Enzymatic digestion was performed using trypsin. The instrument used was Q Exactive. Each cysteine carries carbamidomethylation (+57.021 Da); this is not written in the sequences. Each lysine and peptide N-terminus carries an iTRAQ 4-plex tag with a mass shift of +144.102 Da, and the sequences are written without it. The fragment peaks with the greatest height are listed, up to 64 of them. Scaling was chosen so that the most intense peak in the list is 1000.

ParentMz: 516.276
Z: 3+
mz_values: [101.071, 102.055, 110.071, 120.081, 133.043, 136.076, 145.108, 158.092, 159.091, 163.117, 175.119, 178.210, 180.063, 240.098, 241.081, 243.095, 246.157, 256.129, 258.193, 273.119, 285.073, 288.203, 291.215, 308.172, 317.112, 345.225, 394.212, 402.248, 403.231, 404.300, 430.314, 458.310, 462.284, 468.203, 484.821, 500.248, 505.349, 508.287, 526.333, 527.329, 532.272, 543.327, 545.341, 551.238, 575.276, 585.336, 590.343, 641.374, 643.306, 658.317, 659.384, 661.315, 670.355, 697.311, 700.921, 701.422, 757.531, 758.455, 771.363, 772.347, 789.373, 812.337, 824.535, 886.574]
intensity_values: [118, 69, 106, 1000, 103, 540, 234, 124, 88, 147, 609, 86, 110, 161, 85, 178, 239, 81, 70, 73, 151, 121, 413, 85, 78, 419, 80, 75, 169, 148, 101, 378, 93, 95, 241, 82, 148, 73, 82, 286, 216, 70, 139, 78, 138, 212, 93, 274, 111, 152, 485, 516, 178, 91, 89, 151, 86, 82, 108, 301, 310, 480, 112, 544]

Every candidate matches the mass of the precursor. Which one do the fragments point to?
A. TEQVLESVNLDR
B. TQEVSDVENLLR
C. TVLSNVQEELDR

The answer is C.

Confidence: 99%
Fragment ions: y1 = 175.119, y5 = 661.315, b5 = 659.384, b2 = 345.225, b3 = 458.310, y6 = 789.373, y6-NH3 = 772.347, b4-H2O = 527.329, b5-H2O = 641.374, b1 = 246.157, tag ion = 145.108, y4 = 532.272, y3 = 403.231, b4 = 545.341, y1-NH3 = 158.092, imm Q = 101.071, y5-H2O = 643.306, y6-H2O = 771.363, a3 = 430.314, b6 = 758.455, y2-NH3 = 273.119, imm E = 102.055